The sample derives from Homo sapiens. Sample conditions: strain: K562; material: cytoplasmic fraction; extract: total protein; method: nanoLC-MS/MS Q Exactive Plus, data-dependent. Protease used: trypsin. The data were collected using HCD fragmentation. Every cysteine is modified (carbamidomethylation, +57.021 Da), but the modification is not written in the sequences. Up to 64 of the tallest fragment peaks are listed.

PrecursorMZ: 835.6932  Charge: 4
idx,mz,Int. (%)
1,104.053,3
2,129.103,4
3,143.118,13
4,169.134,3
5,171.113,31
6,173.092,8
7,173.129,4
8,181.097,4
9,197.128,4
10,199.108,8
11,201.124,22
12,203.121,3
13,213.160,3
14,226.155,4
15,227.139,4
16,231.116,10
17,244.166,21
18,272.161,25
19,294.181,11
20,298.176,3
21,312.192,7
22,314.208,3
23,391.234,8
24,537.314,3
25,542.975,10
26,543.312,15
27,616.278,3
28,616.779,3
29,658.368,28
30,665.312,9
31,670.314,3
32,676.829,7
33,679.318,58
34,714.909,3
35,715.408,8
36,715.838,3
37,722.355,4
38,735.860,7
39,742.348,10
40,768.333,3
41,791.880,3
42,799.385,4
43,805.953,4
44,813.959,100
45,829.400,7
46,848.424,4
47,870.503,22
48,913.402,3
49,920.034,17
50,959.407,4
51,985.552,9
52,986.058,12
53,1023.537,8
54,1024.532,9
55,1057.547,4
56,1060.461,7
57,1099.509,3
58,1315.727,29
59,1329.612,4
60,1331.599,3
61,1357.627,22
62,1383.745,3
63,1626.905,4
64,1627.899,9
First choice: VATPVDWKDGDSVMVLPTIPEEEAKKLFPK
Probability: 90%
Runners-up: none in contention
Calculated mass: 3338.7472 Da; Species: Homo sapiens; Precursor neutral mass: 3338.744 Da; Order taken from the database: V1-A2, P4-V13, P17-T18, P20-L27, P29-K30
Fragment matches:
- 104.053: imm. M
- 129.103: y1-H2O
- 143.118: a2
- 169.134: internal-PV-CO
- 171.113: b2
- 173.092: internal-AT
- 181.097: internal-TP-H2O
- 197.128: internal-PV
- 199.108: internal-TP
- 203.121: internal-VM-CO
- 213.160: internal-VL
- 226.155: y2-H2O
- 227.139: y2-NH3
- 231.116: internal-VM
- 244.166: y2
- 272.161: b3
- 294.181: internal-LPT-H2O
- 298.176: internal-TPV
- 312.192: internal-LPT
- 391.234: y3
- 542.975: y14³⁺
- 543.312: y14³⁺ iso1
- 658.368: y11²⁺
- 676.829: b13-H2O²⁺
- 714.909: y12²⁺
- 742.348: b14-H2O²⁺
- 791.880: b15-H2O²⁺
- 813.959: y14²⁺
- 848.424: b16-H2O²⁺
- 870.503: y15²⁺
- 920.034: y16²⁺
- 985.552: y17²⁺
- 986.058: y17²⁺ iso1
- 1023.537: y27³⁺
- 1315.727: y11
- 1626.905: y14